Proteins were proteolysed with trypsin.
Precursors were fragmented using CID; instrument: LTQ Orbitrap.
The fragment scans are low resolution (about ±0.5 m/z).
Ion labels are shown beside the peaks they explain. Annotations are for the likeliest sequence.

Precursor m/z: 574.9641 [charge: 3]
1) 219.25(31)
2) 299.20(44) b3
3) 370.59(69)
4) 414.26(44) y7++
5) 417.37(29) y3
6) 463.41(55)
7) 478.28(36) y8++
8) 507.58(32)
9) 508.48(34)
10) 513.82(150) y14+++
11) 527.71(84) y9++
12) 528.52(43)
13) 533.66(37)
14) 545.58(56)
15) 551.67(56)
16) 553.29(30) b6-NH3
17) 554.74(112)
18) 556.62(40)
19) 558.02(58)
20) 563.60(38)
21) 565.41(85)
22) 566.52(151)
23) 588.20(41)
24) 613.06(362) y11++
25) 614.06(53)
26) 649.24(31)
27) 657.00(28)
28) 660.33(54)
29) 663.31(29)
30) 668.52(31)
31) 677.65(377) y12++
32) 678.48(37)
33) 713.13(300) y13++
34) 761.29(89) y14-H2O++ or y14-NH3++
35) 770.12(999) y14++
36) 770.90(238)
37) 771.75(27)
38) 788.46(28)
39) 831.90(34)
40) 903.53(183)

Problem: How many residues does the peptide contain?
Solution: Residue count: 16.

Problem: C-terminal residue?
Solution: R = arginine.

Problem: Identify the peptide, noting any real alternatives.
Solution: ALNAEAVVQSHADLER (near certain)

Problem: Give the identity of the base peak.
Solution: The peak at m/z 770.12 belongs to y14++, i.e. the last 14 residues (NAEAVVQSHADLER), charge 2+.

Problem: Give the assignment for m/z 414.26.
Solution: The ion at m/z 414.26 is y7++, corresponding to the last 7 residues (SHADLER), charge 2+.

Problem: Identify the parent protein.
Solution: Vinculin (ACA1_232820, L8H0Z3), residues 1451 to 1466.

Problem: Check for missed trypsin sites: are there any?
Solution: Zero missed sites.